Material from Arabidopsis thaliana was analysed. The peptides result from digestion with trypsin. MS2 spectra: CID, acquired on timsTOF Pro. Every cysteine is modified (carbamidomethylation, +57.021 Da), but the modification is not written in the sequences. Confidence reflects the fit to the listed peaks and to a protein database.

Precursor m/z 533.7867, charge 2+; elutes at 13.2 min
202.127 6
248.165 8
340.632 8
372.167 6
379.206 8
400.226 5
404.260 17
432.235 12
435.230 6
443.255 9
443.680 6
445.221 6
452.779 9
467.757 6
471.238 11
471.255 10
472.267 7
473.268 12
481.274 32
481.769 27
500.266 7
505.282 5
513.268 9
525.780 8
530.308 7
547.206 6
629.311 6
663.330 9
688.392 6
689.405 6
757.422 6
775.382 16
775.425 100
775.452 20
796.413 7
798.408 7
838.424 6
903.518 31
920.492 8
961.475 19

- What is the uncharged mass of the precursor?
  Computed: 1065.559 Da. Method: (m/z − 1.00728) × 2.

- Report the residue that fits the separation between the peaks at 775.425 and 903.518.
  The two peaks differ by 128.093; this matches lysine (K), residue mass 128.095.

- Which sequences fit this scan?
  YKSFHVGTK - good

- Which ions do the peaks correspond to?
  y7 775.43; y8 903.52; internal SFHV 471.24; y8-18^2 443.26; b5 663.33; y2 248.17; y7-18^2 379.21; internal SFH 372.17

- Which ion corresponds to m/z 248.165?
  The ion at m/z 248.165 is y2, corresponding to the last 2 residues (TK), charge 1+.

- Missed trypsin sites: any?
  Yes, 1; the enzyme did not cut after K2.

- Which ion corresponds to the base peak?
  The annotation at m/z 775.425 is y7, which stands for the last 7 residues (SFHVGTK), charge 1+.